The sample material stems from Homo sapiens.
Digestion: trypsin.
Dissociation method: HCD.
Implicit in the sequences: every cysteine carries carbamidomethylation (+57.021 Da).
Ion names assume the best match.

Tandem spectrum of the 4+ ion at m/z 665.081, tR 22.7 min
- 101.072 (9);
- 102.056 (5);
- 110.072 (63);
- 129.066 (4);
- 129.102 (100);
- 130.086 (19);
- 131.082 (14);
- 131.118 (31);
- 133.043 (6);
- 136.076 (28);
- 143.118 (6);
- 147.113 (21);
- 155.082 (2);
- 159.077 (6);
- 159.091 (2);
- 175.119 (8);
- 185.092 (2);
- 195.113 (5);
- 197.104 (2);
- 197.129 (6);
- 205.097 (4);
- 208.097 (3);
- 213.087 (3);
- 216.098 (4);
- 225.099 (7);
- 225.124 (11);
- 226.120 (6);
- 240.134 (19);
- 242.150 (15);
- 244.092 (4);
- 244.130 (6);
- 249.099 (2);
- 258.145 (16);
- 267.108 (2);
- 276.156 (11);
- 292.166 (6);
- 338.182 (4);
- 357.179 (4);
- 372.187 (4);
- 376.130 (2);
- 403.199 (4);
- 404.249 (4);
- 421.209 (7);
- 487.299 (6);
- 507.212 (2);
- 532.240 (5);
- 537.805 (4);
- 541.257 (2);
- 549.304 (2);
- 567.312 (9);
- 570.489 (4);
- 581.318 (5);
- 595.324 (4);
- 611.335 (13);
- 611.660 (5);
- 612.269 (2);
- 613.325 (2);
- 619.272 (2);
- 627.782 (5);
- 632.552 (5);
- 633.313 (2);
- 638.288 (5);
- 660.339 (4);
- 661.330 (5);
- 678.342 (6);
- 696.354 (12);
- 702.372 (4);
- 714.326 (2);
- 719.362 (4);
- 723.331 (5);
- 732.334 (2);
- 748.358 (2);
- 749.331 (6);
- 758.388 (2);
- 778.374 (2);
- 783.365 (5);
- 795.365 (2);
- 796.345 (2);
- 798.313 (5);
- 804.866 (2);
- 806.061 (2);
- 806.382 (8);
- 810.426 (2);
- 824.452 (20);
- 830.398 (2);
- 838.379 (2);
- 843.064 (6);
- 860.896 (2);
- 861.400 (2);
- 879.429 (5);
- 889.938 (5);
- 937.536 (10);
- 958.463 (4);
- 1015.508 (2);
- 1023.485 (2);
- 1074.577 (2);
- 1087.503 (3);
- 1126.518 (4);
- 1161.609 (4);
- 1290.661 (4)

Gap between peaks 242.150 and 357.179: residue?
The peaks are 115.029 apart, matching aspartate (D) with residue mass 115.027.

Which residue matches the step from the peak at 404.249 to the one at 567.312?
Spacing 163.063 -> tyrosine (Y), residue mass 163.063.

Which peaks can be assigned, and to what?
{"129.10": "y1-18", "110.07": "imm(H)", "136.08": "imm(Y)", "147.11": "y1", "824.45": "y6", "130.09": "y1-17", "258.15": "y2-18", "242.15": "b2", "696.35": "y5", "276.16": "y2", "225.12": "b2-17", "937.54": "y7", "567.31": "y4", "101.07": "imm(Q)", "225.10": "int. SH", "421.21": "int. KEY", "244.13": "int. DK", "133.04": "imm(C(cam))", "292.17": "int. YK", "678.34": "y5-18", "102.06": "imm(E)", "581.32": "y9^2", "889.94": "y14^2", "783.37": "b13-18^2", "627.78": "b10^2", "879.43": "b7", "702.37": "y11^2", "404.25": "y3", "372.19": "int. QDK", "338.18": "int. SHL", "595.32": "b5-18", "1161.61": "y9", "357.18": "b3", "216.10": "int. SQ", "403.20": "int. KEY-18", "537.81": "y8^2", "1290.66": "y10", "958.46": "y15^2", "244.09": "int. QD", "549.30": "y4-18", "861.40": "b14^2 M+1", "376.13": "int. CSQ", "197.10": "int. SH-28", "619.27": "b10-17^2", "267.11": "int. EH", "806.06": "y19^3", "860.90": "b14^2", "613.33": "b5", "249.10": "int. EH-18", "1074.58": "y8"}

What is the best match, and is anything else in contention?
LQDKQEHCSQLESHLKEYKEK
Confidence: 99%

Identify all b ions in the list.
b2, b3, b5, b7, b10 and b14.

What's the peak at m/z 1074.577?
At m/z 1074.577: y8, corresponding to the last 8 residues (HLKEYKEK), charge 1+.

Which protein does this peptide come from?
Early endosome antigen 1 (EEA1, Q15075), residues 697 to 717.